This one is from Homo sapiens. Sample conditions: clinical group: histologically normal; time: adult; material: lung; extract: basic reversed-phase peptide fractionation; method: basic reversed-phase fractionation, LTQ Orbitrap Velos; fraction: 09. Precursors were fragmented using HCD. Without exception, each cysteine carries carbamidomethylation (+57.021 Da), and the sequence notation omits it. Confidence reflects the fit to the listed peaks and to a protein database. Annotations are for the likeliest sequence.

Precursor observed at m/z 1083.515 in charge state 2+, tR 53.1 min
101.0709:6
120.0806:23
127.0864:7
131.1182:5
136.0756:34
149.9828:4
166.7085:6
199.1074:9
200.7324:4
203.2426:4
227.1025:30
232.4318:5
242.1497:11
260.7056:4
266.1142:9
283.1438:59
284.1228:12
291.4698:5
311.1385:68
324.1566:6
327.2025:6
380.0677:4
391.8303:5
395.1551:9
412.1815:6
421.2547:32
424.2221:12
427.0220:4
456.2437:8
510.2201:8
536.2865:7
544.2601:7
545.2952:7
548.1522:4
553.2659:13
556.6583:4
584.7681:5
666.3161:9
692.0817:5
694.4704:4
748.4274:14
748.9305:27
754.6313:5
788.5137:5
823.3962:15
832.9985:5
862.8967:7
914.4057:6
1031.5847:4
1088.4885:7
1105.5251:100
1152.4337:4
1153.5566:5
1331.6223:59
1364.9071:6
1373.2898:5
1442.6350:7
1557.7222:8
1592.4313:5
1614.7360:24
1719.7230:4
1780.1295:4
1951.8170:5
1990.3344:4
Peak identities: 421.2547 is y_3 +RFV, 536.2865 is y_4 +D, 823.3962 is y_7 +GTE, 1105.5251 is y_10 +PGQ, 553.2659 is y_10^2, 1331.6223 is y_12 +PE, 666.3161 is y_12^2, 1557.7222 is y_14 +PE, 1614.7360 is y_15 +G, 311.1385 is b_2 +FY, 424.2221 is b_3 +L, 544.2601 is y_10-18^2, 862.8967 is y_16-18^2, 283.1438 is a_2, 199.1074 is int. PE-28, 227.1025 is int. PE, 242.1497 is int. LQ, 266.1142 is int. GPE-18, 284.1228 is int. GPE, 324.1566 is int. PEP, 412.1815 is int. QGPE, 101.0709 is Q immonium, 120.0806 is F immonium, 136.0756 is Y immonium
Assignment: FYLQGPEPEPGQGTEDRFV
Certainty: 0.99
Bond coverage: 9 of 18